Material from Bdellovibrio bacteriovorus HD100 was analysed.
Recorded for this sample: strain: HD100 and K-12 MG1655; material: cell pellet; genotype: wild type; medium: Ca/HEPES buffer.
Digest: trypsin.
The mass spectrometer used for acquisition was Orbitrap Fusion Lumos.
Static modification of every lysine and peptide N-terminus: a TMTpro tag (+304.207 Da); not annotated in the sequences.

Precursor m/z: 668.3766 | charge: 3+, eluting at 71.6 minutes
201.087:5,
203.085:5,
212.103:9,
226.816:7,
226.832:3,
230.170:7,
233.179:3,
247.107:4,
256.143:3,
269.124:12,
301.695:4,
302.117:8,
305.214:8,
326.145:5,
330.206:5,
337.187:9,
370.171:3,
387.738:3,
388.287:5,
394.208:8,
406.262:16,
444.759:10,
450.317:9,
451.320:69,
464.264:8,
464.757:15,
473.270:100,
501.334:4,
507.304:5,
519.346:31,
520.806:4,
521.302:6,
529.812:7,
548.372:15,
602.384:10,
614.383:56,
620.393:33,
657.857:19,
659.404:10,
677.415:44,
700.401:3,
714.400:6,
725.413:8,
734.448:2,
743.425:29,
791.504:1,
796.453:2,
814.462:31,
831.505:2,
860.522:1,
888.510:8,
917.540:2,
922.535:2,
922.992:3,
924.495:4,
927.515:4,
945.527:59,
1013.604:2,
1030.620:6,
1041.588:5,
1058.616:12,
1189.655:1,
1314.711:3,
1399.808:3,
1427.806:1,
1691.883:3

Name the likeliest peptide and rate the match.
TITGPNGLMAEYK
Match probability: 0.99
Next best: -

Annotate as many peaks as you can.
int(AE) = 201.087 | int(MA) = 203.085 | int(PN) = 212.103 | int(GPN) = 269.124 | cleaved tag = 305.214 | int(GPNG) = 326.145 | int(TGPN) = 370.171 | b1 = 406.262 | y1 = 451.320 | b2-H2O = 501.334 | b2 = 519.346 | b3-H2O = 602.384 | y2 = 614.383 | b3 = 620.393 | b4-H2O = 659.404 | b4 = 677.415 | y3-H2O = 725.413 | y3 = 743.425 | y4-H2O = 796.453 | y4 = 814.462 | b6 = 888.510 | a7 = 917.540 | b7-H2O = 927.515 | b7 = 945.527 | a8 = 1030.620 | b8-NH3 = 1041.588 | b8 = 1058.616 | b9 = 1189.655